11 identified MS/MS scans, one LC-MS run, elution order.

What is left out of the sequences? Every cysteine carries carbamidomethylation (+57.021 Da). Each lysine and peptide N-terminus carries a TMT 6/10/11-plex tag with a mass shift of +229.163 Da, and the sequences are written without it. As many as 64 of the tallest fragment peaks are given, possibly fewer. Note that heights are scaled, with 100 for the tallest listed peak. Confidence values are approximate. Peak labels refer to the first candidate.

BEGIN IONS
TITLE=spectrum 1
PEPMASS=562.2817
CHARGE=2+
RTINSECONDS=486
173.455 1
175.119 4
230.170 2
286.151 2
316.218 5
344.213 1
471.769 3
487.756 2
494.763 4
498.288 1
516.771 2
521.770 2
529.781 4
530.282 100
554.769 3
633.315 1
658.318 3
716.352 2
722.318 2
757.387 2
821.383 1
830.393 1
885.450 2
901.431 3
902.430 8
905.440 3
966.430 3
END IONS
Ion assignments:
ion	m/z
precursor-CH4SO^2	530.282
a1	316.218
y1	175.119
b4-CH4SO	658.318
b5-CH4SO	757.387
cleaved tag	230.170
b4	722.318
b6-CH4SO	885.450
y2-NH3	286.151
y6-CH4SO	716.352
y5	633.315
b1	344.213
b5	821.383
b3-CH4SO	498.288
ID: NM(ox)ACVQR
Est. probability: 90%

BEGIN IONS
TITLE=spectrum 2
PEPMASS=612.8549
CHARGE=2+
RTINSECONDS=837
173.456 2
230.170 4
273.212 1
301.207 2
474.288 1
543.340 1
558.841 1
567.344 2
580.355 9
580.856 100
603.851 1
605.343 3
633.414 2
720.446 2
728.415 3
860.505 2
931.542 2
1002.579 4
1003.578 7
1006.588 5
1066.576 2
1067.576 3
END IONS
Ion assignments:
ion	m/z
precursor-CH4SO^2	580.856
cleaved tag	230.170
b6-CH4SO	728.415
y4	633.414
b1	301.207
y7-CH4SO	860.505
y5	720.446
a1	273.212
precursor-H2O^2	603.851
ID: AGM(ox)SSLKG
Est. probability: 90%

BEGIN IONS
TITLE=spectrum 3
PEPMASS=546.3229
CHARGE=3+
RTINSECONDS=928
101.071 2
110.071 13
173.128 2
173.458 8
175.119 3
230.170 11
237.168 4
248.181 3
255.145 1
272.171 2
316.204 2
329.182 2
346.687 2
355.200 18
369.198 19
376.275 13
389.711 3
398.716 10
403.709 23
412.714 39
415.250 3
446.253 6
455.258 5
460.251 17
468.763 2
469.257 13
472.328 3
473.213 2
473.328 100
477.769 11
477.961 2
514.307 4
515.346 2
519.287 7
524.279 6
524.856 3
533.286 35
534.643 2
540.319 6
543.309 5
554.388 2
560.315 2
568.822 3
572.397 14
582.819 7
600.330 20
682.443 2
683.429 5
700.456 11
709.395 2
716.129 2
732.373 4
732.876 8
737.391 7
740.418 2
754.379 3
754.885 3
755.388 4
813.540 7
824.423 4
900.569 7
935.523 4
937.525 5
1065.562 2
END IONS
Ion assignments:
ion	m/z
y2	473.328
b6^2	412.714
b8^2	533.286
b6-H2O^2	403.709
b4	600.330
b5^2	369.198
b7-H2O^2	460.251
y3	572.397
b7^2	469.257
Imm-H	110.071
y1	376.275
cleaved tag	230.170
y4	700.456
y5	813.540
b5	737.391
b9^2	582.819
y6	900.569
precursor-H2O^3	540.319
y10^3	446.253
b8-H2O^2	524.279
y4-NH3	683.429
b3	543.309
y2^2	237.168
b6	824.423
b2	415.250
b8	1065.562
y4-H2O	682.443
a5	709.395
Imm-Q	101.071
int. SLQ	329.182
y3-H2O	554.388
ID: ANQGHSLQVPK
Est. probability: 99%

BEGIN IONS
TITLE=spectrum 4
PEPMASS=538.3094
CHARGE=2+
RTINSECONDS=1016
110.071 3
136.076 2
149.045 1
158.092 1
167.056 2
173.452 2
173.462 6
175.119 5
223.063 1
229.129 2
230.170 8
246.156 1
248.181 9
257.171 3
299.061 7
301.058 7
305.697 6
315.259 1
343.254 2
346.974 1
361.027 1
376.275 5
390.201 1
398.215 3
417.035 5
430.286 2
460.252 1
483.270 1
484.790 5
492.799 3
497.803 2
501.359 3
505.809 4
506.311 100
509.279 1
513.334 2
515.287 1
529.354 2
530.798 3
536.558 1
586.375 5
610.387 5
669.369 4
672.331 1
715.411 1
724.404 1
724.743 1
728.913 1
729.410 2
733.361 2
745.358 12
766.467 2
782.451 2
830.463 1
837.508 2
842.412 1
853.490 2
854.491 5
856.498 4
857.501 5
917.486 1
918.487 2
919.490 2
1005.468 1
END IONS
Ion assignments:
ion	m/z
precursor-CH4SO^2	506.311
cleaved tag	230.170
y1	175.119
b4	586.375
y7-CH4SO	669.369
a3	501.359
b1	343.254
b6-CH4SO	766.467
b2	430.286
b3	529.354
y7	733.361
y2-NH3	229.129
y1-NH3	158.092
y2	246.156
y5-CH4SO	483.270
a1	315.259
b6	830.463
ID: LSVGPM(ox)AR
Est. probability: 90%

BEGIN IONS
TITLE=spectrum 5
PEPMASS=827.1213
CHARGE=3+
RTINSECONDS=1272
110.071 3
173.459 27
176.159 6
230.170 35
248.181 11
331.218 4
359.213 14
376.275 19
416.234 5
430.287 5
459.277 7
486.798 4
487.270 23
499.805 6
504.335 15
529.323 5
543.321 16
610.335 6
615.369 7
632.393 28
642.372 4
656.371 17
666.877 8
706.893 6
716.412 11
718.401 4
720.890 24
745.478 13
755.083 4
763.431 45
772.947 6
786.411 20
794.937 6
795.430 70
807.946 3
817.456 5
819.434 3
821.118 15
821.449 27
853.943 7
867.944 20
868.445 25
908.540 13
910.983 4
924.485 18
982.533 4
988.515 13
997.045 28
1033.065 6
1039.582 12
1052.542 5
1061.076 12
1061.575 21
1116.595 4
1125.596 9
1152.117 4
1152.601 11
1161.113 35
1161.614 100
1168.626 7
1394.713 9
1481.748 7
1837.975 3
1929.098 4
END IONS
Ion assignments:
ion	m/z
cleaved tag	230.170
y13^2	997.045
y3	632.393
precursor-NH3^3	821.449
b12^2 iso1	868.445
b10^2	720.890
b3	487.270
y15^2 iso1	1061.575
b11^2	786.411
b12^2	867.944
y1	376.275
b13^2	924.485
b9^2	656.371
b7^2	543.321
y2	504.335
precursor-H2O^3	821.118
b1	359.213
y4	745.478
b14^2	988.515
y5	908.540
y15^2	1061.076
y6	1039.582
y9	1394.713
y10	1481.748
y7	1168.626
a3	459.277
y3-NH3	615.369
b6^2	499.805
b15^2	1052.542
b2	416.234
a1	331.218
ID: EGAPGKSPEEMYIQQK
Est. probability: 99%

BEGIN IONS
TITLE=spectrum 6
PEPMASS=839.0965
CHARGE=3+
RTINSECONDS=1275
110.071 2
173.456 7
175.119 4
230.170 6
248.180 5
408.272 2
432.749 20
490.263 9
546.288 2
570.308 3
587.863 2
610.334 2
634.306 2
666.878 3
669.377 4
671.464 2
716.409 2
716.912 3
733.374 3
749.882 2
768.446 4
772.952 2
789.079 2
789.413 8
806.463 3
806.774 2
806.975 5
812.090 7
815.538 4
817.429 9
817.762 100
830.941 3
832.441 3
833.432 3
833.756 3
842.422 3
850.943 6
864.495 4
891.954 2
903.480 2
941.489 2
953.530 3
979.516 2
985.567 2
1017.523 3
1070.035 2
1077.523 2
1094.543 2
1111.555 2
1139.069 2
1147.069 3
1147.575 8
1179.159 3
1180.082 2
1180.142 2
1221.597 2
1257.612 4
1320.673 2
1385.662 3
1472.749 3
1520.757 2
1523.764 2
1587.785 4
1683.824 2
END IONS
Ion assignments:
ion	m/z
precursor-CH4SO^3	817.762
y6^2	432.749
y7^2	490.263
cleaved tag	230.170
y9	1257.612
b5-CH4SO	768.446
y6	864.495
b12-CH4SO	1587.785
y1	175.119
b4-CH4SO	669.377
b7	1017.523
b4	733.374
b3-CH4SO	570.308
b11-CH4SO	1472.749
y13^2	842.422
b7-CH4SO	953.530
b5	832.441
y10	1385.662
y7	979.516
y14^2	891.954
y8	1094.543
y8-NH3	1077.523
b3	634.306
b6	903.480
y17^2	1070.035
y13	1683.824
y15^2	941.489
y11^2	749.882
ID: M(ox)QEVVANLQYDDGSGMKR
Est. probability: 99%

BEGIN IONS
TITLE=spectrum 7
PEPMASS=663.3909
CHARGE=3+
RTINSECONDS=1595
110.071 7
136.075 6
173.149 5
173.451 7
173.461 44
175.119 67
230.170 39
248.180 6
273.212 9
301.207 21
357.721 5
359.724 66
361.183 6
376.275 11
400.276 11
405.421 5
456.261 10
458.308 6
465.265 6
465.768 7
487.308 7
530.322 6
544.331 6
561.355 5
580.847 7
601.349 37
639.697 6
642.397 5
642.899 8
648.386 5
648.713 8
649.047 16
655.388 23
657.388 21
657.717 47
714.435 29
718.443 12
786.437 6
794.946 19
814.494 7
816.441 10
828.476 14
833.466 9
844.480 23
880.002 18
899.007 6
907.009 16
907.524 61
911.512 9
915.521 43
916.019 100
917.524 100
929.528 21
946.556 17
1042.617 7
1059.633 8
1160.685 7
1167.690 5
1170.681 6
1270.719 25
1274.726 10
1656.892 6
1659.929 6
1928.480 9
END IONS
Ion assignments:
ion	m/z
y1	175.119
y4^2	359.724
b13^2	907.524
precursor-NH3^3	657.717
cleaved tag	230.170
b4	601.349
b5	714.435
b10	1270.719
y13^2	844.480
b1	301.207
precursor-H2O^3	657.388
b7	929.528
y12^2	794.946
y6	946.556
b6	828.476
y4	718.443
b2	400.276
y9	1274.726
y5-NH3	816.441
a1	273.212
y5	833.466
b7-H2O	911.512
y7	1059.633
y8^2	580.847
y8	1160.685
b3	487.308
b11^2	814.494
y6-NH3^2 iso1	465.768
b8	1042.617
y7^2	530.322
y12-NH3^2	786.437
b13-NH3^2	899.007
int. DKA	544.331
y6-NH3^2	465.265
y3	361.183
ID: AVSNINTLLDKADR
Est. probability: 99%

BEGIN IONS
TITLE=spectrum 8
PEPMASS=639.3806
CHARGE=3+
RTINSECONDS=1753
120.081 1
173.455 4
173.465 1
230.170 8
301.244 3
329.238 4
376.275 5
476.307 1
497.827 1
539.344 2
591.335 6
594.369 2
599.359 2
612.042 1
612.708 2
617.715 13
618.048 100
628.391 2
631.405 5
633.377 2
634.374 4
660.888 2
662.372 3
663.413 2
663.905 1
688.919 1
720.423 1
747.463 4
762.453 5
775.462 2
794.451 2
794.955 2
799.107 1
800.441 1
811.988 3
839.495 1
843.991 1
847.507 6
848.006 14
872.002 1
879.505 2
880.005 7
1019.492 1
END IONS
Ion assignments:
ion	m/z
precursor-CH4SO^3	618.048
cleaved tag	230.170
b3	591.335
y7-CH4SO^2	631.405
y9-CH4SO^2	762.453
y1	376.275
a5	747.463
b1	329.238
a4	634.374
b4	662.372
a1	301.244
y7^2	663.413
b5	775.462
precursor-H2O^3	633.377
y9^2 iso1	794.955
y9^2	794.451
y4^2	497.827
b2	476.307
Imm-F	120.081
ID: VFDAIM(ox)NFKK
Est. probability: 90%

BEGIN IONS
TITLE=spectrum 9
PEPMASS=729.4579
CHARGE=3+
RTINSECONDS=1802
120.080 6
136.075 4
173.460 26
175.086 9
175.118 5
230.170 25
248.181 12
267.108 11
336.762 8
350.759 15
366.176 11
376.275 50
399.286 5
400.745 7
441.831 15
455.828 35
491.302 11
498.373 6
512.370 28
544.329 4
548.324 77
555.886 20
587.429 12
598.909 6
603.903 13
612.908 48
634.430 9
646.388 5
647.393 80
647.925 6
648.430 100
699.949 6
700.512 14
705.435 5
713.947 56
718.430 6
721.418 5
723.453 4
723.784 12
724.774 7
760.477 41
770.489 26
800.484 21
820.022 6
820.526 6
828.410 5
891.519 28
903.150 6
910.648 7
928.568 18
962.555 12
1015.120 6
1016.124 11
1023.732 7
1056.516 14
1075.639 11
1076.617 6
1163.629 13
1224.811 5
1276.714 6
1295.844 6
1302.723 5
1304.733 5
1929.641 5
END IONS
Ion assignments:
ion	m/z
b8^2	648.430
y4	647.393
y3	548.324
b9^2	713.947
y1	376.275
b7^2	612.908
y5	760.477
b4^2	455.828
b5^2	512.370
y6	891.519
b10^2	770.489
cleaved tag	230.170
b6^2	555.886
b2^2	350.759
b2	700.512
b7-H2O^2	603.903
y9	1163.629
y7	962.555
b1	587.429
precursor-NH3^3	723.784
y2	491.302
b5	1023.732
b4	910.648
y10	1276.714
b11^2 iso1	820.526
b11^2	820.022
b8	1295.844
b9-NH3^2	705.435
b7	1224.811
b3^2	399.286
precursor-H2O^3	723.453
ID: KIPIISNAMLVGDK
Est. probability: 99%

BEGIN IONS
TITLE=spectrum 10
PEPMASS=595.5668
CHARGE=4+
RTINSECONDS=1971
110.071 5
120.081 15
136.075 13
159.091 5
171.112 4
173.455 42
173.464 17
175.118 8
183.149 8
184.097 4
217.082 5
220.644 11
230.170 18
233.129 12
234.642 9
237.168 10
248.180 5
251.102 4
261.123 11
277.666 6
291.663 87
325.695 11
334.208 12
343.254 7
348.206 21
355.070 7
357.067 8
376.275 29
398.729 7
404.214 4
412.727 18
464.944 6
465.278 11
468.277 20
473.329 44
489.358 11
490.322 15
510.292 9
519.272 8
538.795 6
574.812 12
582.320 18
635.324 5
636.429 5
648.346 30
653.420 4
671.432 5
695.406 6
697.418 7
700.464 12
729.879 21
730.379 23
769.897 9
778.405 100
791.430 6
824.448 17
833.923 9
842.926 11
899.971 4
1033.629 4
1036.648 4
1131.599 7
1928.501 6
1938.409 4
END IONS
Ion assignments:
ion	m/z
y12^2	778.405
b3^2	291.663
y10^2	648.346
y11^2 iso1	730.379
y11^2	729.879
b4^2	348.206
b2	468.277
cleaved tag	230.170
b5^2	412.727
b3	582.320
b5	824.448
Imm-F	120.081
Imm-Y	136.075
y9^2	574.812
int. PY-CO	233.129
int. PY	261.123
y13^2	842.926
y8^2	510.292
y12-NH3^2	769.897
b2^2	234.642
y13-H2O^2	833.923
y1	175.118
y12^3	519.272
y9-NH3	1131.599
b4	695.406
int. ES	217.082
Imm-H	110.071
b5-NH3^2	404.214
ID: THNLEPYFESFINNLRR
Est. probability: 99%

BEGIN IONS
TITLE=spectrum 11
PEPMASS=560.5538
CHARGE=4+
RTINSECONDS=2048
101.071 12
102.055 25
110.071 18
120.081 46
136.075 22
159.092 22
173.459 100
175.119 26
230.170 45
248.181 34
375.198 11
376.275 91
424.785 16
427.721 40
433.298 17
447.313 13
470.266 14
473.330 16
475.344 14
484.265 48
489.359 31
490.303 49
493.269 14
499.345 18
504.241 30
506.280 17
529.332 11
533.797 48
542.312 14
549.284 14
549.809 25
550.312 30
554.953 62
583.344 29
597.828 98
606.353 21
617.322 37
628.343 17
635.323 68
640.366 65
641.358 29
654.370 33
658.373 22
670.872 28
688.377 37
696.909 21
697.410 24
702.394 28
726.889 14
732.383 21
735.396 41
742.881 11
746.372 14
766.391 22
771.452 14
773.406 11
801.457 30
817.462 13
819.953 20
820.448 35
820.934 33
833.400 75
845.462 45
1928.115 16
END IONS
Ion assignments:
ion	m/z
b8^2	597.828
y7	833.400
b7^2	533.797
b6^2	484.265
Imm-F	120.081
cleaved tag	230.170
b5^2	427.721
y5	617.322
b9^2	654.370
y4	504.241
y1	175.119
Imm-E	102.055
Imm-H	110.071
b3	628.343
y6	746.372
Imm-Q	101.071
y3	375.198
ID: FNHPEIVQLVSELEAER
Est. probability: 99%

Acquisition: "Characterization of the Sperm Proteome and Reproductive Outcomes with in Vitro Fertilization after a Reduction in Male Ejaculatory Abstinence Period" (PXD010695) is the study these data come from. Sample organism: Homo sapiens. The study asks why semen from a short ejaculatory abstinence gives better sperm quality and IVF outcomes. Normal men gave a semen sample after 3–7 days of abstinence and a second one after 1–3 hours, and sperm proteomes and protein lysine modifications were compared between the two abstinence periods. Sample details: material: sperm from semen; clinical group: normal. The proteins were cleaved with trypsin. These are HCD spectra acquired on Orbitrap Fusion.